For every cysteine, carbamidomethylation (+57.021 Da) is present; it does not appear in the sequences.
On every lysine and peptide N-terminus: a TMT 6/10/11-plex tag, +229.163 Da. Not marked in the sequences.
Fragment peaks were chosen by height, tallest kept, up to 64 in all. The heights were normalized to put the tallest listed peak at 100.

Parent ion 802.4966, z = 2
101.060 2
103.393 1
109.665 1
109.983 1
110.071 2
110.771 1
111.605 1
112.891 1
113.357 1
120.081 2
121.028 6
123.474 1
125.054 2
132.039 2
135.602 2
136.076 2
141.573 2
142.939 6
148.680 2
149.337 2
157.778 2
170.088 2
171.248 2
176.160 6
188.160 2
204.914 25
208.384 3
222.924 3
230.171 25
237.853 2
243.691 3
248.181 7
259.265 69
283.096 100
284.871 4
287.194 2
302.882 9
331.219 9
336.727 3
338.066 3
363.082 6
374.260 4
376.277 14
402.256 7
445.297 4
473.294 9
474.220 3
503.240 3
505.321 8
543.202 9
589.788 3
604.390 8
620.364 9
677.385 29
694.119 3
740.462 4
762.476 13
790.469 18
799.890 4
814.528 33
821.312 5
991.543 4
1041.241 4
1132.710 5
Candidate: TAAFGIPLVEK, firm, 99%
Modified residues: only the fixed ones
Molecular formula: C70[13C]8H128N14[15N]2O19
Cleavages seen: 9 of 10
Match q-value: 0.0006
Protein: DEAD-box ATP-dependent RNA helicase CshA (cshA, P96614)
Species: Bacillus subtilis
Measured neutral mass: 1602.979 Da
Residues the ladder does not order: P7-L8
Identified fragments: 120.081 imm F | 230.171 cleaved tag | 331.219 b1 | 374.260 a2 | 376.277 y1 | 402.256 b2 | 445.297 a3 | 473.294 b3 | 505.321 y2 | 604.390 y3 | 620.364 b4 | 677.385 b5 | 762.476 a6 | 790.469 b6 | 814.528 y5

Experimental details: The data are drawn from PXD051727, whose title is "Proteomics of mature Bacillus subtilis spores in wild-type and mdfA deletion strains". Taxon: Bacillus subtilis PY79. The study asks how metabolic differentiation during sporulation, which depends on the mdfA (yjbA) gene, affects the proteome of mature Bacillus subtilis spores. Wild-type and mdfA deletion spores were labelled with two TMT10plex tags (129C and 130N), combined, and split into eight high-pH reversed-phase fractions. Sample details: strain: PY79; material: mature spores; extract: high pH reversed-phase peptide fraction; fraction: 6. The proteins were cleaved with trypsin. For these measurements the instrument was Orbitrap Fusion.